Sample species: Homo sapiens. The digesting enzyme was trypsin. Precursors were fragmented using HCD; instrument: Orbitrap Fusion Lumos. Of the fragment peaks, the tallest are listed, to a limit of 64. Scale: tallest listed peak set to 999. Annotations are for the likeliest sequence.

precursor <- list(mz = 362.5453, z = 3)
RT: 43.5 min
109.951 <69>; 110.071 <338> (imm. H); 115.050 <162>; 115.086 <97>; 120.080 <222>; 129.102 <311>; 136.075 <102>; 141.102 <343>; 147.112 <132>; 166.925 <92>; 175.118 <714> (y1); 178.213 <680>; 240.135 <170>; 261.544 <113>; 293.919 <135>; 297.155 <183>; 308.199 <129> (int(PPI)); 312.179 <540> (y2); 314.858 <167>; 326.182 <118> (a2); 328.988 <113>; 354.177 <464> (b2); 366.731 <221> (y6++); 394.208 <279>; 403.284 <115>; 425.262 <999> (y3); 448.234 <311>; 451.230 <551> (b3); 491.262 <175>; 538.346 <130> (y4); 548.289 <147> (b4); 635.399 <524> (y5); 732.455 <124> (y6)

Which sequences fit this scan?
[Gln->pyro-Glu]-QK[GG]PPIIHR - almost certain, 99%

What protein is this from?
Cyclin-G-associated kinase (GAK, O14976), residues 165 to 172.

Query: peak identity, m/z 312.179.
The ion at m/z 312.179 is y2, corresponding to the last 2 residues (HR), charge 1+.